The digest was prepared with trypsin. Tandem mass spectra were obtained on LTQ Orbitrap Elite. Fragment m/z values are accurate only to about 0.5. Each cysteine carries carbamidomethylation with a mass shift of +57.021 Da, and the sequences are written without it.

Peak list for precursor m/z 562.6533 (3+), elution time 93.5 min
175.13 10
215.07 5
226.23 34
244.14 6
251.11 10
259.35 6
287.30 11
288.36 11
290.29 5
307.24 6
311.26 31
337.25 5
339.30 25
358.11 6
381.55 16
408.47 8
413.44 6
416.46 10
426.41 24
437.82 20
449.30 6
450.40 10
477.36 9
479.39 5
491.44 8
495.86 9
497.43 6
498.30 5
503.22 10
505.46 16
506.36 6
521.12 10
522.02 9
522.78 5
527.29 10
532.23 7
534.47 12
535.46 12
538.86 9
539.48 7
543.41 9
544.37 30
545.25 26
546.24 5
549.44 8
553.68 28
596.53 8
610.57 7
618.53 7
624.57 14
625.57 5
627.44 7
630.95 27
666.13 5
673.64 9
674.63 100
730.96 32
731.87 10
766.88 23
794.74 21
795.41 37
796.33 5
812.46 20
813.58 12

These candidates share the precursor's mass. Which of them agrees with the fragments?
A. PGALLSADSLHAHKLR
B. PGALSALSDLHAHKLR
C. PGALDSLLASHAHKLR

B, sequence PGALSALSDLHAHKLR. Count the b and y ions that match: 18 for A, 20 for B and 13 for C.

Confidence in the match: 99%
Marked peaks: {"175.13": "y(1)+", "226.23": "b(3)+", "288.36": "y(2)+", "339.30": "b(4)+", "381.55": "y(6)++", "416.46": "y(3)+", "426.41": "b(5)+", "450.40": "y(12)+++", "479.39": "b(6)-H2O+", "497.43": "b(6)+", "538.86": "y(9)++", "610.57": "b(7)+", "624.57": "y(5)+", "625.57": "y(5)+ isotope", "630.95": "y(11)++", "674.63": "y(12)++", "730.96": "y(13)++", "766.88": "y(14)++", "795.41": "y(15)++", "812.46": "b(9)+", "813.58": "b(9)+ isotope"}